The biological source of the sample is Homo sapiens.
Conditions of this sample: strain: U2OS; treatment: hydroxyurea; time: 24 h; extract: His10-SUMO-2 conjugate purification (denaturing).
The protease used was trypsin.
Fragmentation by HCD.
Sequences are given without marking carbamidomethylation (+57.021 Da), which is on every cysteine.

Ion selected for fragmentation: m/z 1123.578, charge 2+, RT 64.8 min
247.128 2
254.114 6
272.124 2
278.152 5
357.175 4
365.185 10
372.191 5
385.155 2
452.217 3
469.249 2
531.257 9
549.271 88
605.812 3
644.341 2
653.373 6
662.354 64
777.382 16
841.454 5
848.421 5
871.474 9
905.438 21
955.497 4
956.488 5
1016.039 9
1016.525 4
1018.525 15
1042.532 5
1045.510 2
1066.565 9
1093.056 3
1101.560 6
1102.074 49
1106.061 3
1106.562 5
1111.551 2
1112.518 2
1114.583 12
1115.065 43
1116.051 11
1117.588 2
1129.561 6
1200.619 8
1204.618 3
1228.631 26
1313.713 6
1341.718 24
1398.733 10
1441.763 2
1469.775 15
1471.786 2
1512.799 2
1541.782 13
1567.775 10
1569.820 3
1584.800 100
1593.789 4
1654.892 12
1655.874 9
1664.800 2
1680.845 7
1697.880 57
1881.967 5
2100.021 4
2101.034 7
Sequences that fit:
* [+43.0058]-ATPRLASTNSSVLGADLPSSMK | near certain, 99%
PTMs: carbamylation on the N-terminus; Elemental formula: C93H160N28O34S; Calculated mass: 2245.1372 Da; Bonds covered: 19 of 21; Protein match: Treacle protein (TCOF1, Q13428); Location: 101-122; Protein's organism: Homo sapiens; Order not fixed by the main ion series: P3-R4, S7-T8
Annotation: 254.114 int(PSS-H2O); 272.124 int(PSS); 278.152 y2; 357.175 int(LGAD); 365.185 y3; 452.217 y4; 469.249 b4; 531.257 y5-H2O; 549.271 y5; 605.812 b12-H2O++; 644.341 y6-H2O; 653.373 b6; 662.354 y6; 777.382 y7; 841.454 b8; 848.421 y8; 905.438 y9; 955.497 b9; 1016.039 y20++; 1018.525 y10; 1042.532 b10; 1066.565 y21++; 1101.560 a11; 1111.551 b11-H2O; 1114.583 precursor-H2O++; 1115.065 precursor-NH3++; 1117.588 y11; 1129.561 b11; 1204.618 y12; 1228.631 b12; 1313.713 a13; 1341.718 b13; 1398.733 b14; 1469.775 b15; 1567.775 b16-NH3; 1584.800 b16; 1593.789 y16; 1664.800 y17; 1680.845 b17-NH3; 1697.880 b17; 1881.967 b19; 2100.021 b21; 2101.034 b21 isotope